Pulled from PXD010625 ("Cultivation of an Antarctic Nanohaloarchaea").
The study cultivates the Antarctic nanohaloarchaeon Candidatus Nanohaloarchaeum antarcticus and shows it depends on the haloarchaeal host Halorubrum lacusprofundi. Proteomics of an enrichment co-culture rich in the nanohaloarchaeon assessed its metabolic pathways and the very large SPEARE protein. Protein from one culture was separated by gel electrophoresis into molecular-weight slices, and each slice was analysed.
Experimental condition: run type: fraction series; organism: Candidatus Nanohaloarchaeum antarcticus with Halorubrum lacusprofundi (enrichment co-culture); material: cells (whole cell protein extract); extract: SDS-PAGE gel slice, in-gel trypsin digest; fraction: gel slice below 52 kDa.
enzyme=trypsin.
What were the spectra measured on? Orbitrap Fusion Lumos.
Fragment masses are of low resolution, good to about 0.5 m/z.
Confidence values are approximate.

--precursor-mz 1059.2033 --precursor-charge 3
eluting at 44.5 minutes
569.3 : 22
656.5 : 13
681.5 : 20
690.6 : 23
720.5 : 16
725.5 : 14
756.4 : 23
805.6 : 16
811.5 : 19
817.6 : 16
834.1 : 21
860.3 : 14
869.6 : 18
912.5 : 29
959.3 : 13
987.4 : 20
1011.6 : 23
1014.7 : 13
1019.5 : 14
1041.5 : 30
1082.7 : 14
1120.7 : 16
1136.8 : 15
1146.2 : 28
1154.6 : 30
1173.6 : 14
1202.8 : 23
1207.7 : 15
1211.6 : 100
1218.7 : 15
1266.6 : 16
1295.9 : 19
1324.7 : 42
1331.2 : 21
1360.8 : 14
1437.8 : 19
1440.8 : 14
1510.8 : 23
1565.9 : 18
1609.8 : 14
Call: LIAETGAGQ(deam)HGTATAMVGALLGLETEIYMGAK
Reliability: uncertain, 55%
Other possibilities: LIAETGAGQHGTATAMVGALLGLETEIYMGAK with an M+1 precursor [outside chance, 15%]; anything else [outside chance, 30%]
Neutral mass: 3174.588 Da
Annotated peaks, assuming the first: [(569.3, "y(5)"), (656.5, "b(7)"), (756.4, "b(16)^2"), (811.5, "y(7)"), (912.5, "y(8)"), (1019.5, "b(11)-17"), (1041.5, "y(9)"), (1120.7, "b(12)-17"), (1154.6, "y(10)"), (1211.6, "y(11)"), (1324.7, "y(12)"), (1437.8, "y(13)"), (1565.9, "y(15)")]